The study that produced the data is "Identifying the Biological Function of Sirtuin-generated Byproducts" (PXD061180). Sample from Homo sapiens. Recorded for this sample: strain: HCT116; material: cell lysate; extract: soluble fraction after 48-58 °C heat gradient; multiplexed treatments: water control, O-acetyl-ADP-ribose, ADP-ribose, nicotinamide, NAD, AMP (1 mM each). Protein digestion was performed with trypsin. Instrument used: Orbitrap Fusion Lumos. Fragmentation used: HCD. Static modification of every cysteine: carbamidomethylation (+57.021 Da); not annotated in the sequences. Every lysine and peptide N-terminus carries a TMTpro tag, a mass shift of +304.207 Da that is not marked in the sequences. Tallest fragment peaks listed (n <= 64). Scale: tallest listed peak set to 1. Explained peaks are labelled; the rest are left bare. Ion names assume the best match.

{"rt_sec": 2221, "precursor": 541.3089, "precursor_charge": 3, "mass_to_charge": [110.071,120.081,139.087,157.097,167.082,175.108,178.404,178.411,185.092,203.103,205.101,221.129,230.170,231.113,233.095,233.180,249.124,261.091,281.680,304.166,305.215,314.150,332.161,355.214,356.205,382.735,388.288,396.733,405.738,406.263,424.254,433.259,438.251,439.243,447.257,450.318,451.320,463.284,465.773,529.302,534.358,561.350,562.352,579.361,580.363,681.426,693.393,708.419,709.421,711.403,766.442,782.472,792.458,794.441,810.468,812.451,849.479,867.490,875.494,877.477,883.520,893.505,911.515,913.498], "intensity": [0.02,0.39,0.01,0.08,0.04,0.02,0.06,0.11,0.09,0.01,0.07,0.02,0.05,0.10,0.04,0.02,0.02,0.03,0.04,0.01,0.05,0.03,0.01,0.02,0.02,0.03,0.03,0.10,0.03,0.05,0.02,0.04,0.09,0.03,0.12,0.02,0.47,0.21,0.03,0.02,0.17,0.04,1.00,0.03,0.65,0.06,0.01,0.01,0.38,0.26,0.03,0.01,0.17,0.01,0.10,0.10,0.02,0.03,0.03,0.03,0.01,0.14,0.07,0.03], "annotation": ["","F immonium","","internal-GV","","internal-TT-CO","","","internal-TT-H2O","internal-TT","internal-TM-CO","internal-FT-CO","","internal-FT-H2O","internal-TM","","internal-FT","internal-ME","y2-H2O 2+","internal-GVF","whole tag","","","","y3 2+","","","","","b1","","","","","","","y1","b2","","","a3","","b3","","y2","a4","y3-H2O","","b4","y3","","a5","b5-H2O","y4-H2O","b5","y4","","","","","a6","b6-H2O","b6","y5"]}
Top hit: TGVFTTMEK
Match confidence: near certain, 99%
Error: +0.4 ppm
Intensity explained: 81%
Bond coverage: 8 of 8
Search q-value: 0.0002
Protein match: Glyceraldehyde-3-phosphate dehydrogenase (GAPDH, P04406)
Position in protein: 99-107
Taxon: Homo sapiens
Stretches of unproven order: none